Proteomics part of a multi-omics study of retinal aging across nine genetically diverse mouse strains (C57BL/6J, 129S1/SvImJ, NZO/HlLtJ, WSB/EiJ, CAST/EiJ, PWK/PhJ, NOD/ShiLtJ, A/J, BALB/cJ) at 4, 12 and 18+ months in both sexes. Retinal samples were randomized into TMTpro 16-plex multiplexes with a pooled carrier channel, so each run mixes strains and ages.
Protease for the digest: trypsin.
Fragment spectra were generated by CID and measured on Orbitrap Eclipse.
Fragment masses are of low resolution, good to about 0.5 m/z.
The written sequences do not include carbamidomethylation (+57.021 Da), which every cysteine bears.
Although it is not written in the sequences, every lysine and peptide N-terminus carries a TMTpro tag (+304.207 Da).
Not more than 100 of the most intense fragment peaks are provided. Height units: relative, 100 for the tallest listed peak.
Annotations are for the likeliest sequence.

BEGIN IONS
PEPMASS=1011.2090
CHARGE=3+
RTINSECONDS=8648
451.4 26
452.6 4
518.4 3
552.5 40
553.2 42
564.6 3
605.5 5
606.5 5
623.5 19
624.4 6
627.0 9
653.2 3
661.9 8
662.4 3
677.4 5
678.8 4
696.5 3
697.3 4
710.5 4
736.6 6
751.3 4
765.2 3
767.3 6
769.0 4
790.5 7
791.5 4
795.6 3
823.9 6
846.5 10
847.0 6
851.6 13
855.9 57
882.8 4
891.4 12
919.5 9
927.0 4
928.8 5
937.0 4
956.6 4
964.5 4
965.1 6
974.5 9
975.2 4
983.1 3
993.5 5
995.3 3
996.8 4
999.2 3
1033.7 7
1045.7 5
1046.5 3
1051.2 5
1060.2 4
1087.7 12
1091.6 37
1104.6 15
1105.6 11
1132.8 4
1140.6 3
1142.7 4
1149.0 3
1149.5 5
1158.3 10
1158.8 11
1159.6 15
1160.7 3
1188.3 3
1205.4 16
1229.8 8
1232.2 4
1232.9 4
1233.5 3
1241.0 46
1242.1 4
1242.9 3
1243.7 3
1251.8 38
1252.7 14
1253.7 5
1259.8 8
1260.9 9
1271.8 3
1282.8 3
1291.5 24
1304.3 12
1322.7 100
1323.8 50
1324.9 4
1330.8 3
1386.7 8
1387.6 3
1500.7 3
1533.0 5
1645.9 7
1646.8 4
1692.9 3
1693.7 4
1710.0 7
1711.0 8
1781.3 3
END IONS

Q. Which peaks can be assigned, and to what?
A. 451.4 y1+ +K | 552.5 y2+ +T | 623.5 y3+ +A | 736.6 y4+ +L | 851.6 y5+ +D | 1142.7 y7+ +QY | 1271.8 y8+ +E | 1386.7 y9+ +D | 1710.0 y12+ +PLL | 855.9 y12++ | 891.4 y13++ +A | 677.4 b4+ | 790.5 b5+ +L | 919.5 b6+ +E | 1033.7 b7+ +N | 1104.6 b8+ +A | 553.2 b8++ | 1251.8 b9+ +F | 1322.7 b10+ +A | 710.5 b11++ +P | 1533.0 b12+ +L | 1645.9 b13+ +L | 1205.4 b19++ | 1241.0 b20++ +A | 1291.5 b21++ +T | 605.5 y3-H2O+ | 846.5 y12-H2O++ | 1087.7 b8-NH3+ | 452.6 y1+ isotope | 624.4 y3+ isotope | 791.5 b5+ isotope | 1105.6 b8+ isotope | 1252.7 b9+ isotope | 1323.8 b10+ isotope | 1387.6 y9+ isotope | 1646.8 b13+ isotope | 1711.0 y12+ isotope

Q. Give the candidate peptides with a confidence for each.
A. ASDVLENAFAPLLDEQYDLATK [confident]

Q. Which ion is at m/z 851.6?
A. For m/z 851.6, the assignment is y5+: the last 5 residues (DLATK), charge 1+.